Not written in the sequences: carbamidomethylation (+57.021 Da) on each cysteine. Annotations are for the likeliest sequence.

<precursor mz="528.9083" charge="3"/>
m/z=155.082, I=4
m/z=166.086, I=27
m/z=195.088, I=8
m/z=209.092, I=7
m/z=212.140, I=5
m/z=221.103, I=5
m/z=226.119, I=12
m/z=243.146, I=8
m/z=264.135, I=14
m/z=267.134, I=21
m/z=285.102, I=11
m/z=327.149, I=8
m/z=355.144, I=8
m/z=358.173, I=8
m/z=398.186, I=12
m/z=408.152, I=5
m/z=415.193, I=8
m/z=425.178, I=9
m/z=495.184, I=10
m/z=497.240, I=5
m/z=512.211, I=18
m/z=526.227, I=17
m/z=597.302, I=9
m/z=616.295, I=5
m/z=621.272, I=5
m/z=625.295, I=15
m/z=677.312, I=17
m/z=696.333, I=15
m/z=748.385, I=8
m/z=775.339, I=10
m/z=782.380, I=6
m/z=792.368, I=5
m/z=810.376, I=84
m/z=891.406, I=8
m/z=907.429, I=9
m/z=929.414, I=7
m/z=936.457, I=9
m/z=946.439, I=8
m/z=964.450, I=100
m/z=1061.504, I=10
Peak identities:
166.09: y1 +F
267.13: y2 +T
621.27: y5 +PPC
775.34: y7 +PG
195.09: b2 +GH
526.23: b5 +GHH
625.30: b6 +V
696.33: b7 +A
810.38: b8 +N
907.43: b9 +P
964.45: b10 +G
1061.50: b11 +P
792.37: b8-H2O
946.44: b10-H2O
597.30: a6
782.38: a8
936.46: a10
155.08: int PG
355.14: int PPC
Top hit: GHGHHVANPGPPCTF
Reliability: 0.99
Next best: none
Mods: only the fixed ones | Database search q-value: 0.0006 | Species: Caenorhabditis elegans | Precursor neutral mass: 1583.703 Da

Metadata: The sample derives from Caenorhabditis elegans. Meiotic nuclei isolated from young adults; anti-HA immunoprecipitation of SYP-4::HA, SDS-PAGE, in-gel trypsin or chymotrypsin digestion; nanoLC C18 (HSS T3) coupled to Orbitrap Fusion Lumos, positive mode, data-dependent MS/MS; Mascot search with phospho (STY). Digestion: chymotrypsin.